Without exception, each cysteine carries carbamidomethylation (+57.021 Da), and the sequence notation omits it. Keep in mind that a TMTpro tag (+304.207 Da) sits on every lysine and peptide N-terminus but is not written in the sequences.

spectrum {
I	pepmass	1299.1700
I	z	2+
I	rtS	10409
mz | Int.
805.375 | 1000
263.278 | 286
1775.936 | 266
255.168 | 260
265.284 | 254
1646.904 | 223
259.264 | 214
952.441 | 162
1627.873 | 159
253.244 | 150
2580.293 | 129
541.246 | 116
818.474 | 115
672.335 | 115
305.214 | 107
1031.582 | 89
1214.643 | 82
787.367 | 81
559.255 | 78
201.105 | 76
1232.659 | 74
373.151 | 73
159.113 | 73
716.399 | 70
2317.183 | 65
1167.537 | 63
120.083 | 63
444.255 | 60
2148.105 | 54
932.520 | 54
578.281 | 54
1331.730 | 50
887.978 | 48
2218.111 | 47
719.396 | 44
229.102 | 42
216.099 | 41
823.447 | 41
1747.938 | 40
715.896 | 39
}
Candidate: IWDVNVNSVVNTFPMGSSVLD, probable
PTMs: only the fixed ones; Theoretical neutral mass: 2596.3168 Da; Precursor error: +3.3 ppm; Matched intensity: 54%; Bonds covered: 9 of 20; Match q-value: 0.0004; Measured neutral mass: 2596.325 Da; Cleavage: one end was not made by the enzyme
Matched peaks: 120.083: Imm-F, 201.105: int PM-CO, 216.099: int NT, 229.102: int PM, 305.214: tag ion, 373.151: int PMGS, 559.255: int PMGSSV, 719.396: b3, 787.367: y8-H2O, 805.375: y8, 818.474: b4, 932.520: b5, 952.441: y9, 1031.582: b6, 1167.537: y11, 1214.643: b8-H2O, 1232.659: b8, 1331.730: b9, 1627.873: b12-H2O, 1775.936: b13-NH3

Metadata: The sample under study is from Cricetulus griseus. The sample: run type: fraction series; strain: CHO-K1 GS; material: cells; extract: tryptic peptides, high pH reversed-phase fraction; fraction: fraction 4. The proteins underwent trypsin digestion. MS used: timsTOF Pro.